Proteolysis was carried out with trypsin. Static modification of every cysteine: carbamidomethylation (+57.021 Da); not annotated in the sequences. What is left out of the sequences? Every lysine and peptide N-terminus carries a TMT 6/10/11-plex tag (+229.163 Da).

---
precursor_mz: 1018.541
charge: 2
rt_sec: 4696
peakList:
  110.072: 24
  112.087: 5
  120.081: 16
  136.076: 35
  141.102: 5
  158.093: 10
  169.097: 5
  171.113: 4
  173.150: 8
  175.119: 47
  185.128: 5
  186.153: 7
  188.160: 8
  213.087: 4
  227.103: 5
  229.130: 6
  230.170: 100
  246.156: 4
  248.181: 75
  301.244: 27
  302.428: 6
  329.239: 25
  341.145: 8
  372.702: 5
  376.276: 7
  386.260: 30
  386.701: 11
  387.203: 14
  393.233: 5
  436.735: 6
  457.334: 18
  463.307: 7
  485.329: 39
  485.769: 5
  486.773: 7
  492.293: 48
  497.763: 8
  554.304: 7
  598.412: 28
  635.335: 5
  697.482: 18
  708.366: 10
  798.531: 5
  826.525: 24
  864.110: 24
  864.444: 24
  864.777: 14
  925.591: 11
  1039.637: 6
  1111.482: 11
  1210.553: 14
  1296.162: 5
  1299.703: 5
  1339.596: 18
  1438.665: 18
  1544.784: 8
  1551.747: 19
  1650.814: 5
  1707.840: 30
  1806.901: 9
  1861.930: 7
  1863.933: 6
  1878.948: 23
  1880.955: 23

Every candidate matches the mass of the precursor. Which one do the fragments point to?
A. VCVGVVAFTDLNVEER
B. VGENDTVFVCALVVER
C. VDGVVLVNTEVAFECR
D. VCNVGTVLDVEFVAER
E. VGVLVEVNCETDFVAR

It's E: VGVLVEVNCETDFVAR. The b and y ion matches total 4 for A, 6 for B, 4 for C, 4 for D and 20 for E.

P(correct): 0.99
Ion assignments: cleaved tag at 230.170 | y_4 at 492.293 | y_1 at 175.119 | b_3 at 485.329 | b_2 at 386.260 | y_15 at 1707.840 | b_4 at 598.412 | a_1 at 301.244 | b_1 at 329.239 | b_6 at 826.525 | y_13 at 1551.747 | y_11 at 1339.596 | y_12 at 1438.665 | b_5 at 697.482 | a_3 at 457.334 | Imm-F at 120.081 | y_10 at 1210.553 | b_7 at 925.591 | y_9 at 1111.482 | y_1-NH3 at 158.093 | y_6 at 708.366 | b_12 at 1544.784 | y_2-NH3 at 229.130 | b_8 at 1039.637 | y_14 at 1650.814 | a_6 at 798.531 | Imm-R-NH3 at 112.087 | y_2 at 246.156 | int VA at 171.113